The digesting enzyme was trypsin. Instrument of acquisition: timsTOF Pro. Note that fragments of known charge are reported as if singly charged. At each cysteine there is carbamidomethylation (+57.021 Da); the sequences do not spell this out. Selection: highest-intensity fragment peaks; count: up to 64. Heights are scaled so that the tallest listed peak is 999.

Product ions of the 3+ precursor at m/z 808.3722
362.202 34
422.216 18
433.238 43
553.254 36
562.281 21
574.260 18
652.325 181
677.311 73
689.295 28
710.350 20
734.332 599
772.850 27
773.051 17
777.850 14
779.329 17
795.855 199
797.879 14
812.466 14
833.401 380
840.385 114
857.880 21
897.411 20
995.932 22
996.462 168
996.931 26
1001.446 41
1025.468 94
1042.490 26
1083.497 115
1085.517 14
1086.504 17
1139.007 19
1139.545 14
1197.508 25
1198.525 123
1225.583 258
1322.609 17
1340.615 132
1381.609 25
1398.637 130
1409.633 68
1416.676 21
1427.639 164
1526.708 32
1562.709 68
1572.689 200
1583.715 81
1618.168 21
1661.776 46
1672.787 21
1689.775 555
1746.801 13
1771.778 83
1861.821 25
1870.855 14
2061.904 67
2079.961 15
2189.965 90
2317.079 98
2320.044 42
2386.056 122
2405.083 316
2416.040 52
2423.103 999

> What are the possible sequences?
{"HQGVMVGMGQK[Lactyl]DSYVGDEAQSK": 0.90}

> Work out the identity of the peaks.
362.202 (y_3) | 433.238 (y_4) | 562.281 (y_5) | 677.311 (y_6) | 734.332 (y_7) | 833.401 (y_8) | 996.462 (y_9) | 1083.497 (y_10) | 1198.525 (y_11) | 1398.637 (y_12) | 1526.708 (y_13) | 1583.715 (y_14) | 857.880 (y_15²⁺) | 1771.778 (y_16) | 1870.855 (y_17) | 1001.446 (y_18²⁺) | 422.216 (b_4) | 553.254 (b_5) | 652.325 (b_6) | 840.385 (b_8) | 897.411 (b_9) | 1025.468 (b_10) | 1225.583 (b_11) | 1340.615 (b_12) | 1427.639 (b_13) | 795.855 (b_14²⁺) | 1689.775 (b_15) | 1746.801 (b_16) | 1861.821 (b_17) | 995.932 (b_18²⁺) | 2061.904 (b_19) | 2189.965 (b_20) | 1139.007 (b_21²⁺) | 1381.609 (y_12-NH3) | 1322.609 (b_12-H2O) | 1409.633 (b_13-H2O) | 1572.689 (b_14-H2O) | 1661.776 (a_15) | 2423.103 (precursor)

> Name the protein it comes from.
Actin, cytoplasmic 2 (Actg1, P63260), residues 40 to 61 (not unique: other genes encoding it, 6).

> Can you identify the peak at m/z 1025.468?
At m/z 1025.468: b_10, corresponding to the first 10 residues (HQGVMVGMGQ), charge 1+.